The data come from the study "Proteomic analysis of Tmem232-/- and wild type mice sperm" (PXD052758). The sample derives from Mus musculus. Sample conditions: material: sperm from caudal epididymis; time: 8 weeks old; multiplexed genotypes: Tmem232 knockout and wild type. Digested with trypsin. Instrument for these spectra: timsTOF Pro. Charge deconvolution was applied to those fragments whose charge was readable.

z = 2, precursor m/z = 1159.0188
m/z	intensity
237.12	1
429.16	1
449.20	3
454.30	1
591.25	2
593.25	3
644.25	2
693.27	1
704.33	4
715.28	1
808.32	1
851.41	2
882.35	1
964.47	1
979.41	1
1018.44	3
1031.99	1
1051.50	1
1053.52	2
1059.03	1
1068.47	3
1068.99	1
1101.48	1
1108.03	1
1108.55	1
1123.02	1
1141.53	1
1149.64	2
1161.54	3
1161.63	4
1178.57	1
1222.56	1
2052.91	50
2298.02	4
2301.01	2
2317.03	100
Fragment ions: {"237.12": "a2", "429.16": "internal-PSN[Deamidated]E", "449.20": "b4", "591.25": "y5", "693.27": "b6", "704.33": "y6", "851.41": "y7", "964.47": "y8", "979.41": "b10", "1018.44": "y20-17^2+", "1051.50": "y9", "1068.47": "b21^2+", "1068.99": "y21-17^2+", "2052.91": "y20"}
Putative peptide: YTPSN[Deamidated]ESGAAASESLFISNHAY
Confidence: 85%
Not ruled out: another sequence or form (15%)
Modifications: deamidation on N5
Elemental formula: C101H145N25O38
Theoretical neutral mass: 2316.0182 Da
Precursor error: +2.1 ppm
Share of listed intensity explained: 36%
Cleavages seen: 10 of 21
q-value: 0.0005
Source protein: Fructose-bisphosphate aldolase (Aldoart2, A6ZI47)
Taxon: Mus musculus